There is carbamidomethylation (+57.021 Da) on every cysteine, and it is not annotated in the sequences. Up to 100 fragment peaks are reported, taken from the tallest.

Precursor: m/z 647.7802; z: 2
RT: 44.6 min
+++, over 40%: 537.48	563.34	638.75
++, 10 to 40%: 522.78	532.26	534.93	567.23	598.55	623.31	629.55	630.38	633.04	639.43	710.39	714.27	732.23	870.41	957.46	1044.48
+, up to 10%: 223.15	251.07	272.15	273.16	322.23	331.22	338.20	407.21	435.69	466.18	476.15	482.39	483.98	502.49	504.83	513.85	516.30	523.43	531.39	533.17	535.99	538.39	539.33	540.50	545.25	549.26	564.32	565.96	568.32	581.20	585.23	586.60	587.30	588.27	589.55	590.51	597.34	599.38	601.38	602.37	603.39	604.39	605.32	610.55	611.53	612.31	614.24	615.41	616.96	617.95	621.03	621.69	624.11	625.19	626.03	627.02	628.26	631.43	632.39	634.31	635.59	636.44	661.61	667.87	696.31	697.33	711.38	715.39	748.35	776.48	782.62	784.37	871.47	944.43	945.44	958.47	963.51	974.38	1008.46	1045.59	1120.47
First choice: SYSSCFPQYR - 0.99
Mods: only the fixed ones | Elemental formula: C57H79N15O18S | Calculated mass: 1293.5448 Da | Intensity explained: 38% | Backbone bonds with an ion: 7 of 9 | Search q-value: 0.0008 | Protein's organism: Homo sapiens | Measured neutral mass: 1293.546 Da | Termini: one end was not made by the enzyme
Peak annotations: 223.15 -> a2, 251.07 -> b2, 407.21 -> b4-18, 466.18 -> y3, 513.85 -> y8-18^2+, 522.78 -> y8^2+, 563.34 -> y4, 564.32 -> y4 iso1, 567.23 -> b5-18, 568.32 -> b5-18 iso1, 585.23 -> b5, 638.75 -> precursor-18^2+, 710.39 -> y5, 711.38 -> y5 iso1, 714.27 -> b6-18, 715.39 -> b6-18 iso1, 732.23 -> b6, 870.41 -> y6, 871.47 -> y6 iso1, 957.46 -> y7, 958.47 -> y7 iso1, 1044.48 -> y8, 1045.59 -> y8 iso1, 1120.47 -> b9

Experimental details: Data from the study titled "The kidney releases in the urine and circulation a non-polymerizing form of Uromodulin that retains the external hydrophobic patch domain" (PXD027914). The sample comes from Homo sapiens. Recorded for this sample: method: Orbitrap Fusion Lumos, trypsin digest, CID. Digestion protease: trypsin. Fragmentation by CID. The fragment scans are low resolution (about ±0.5 m/z).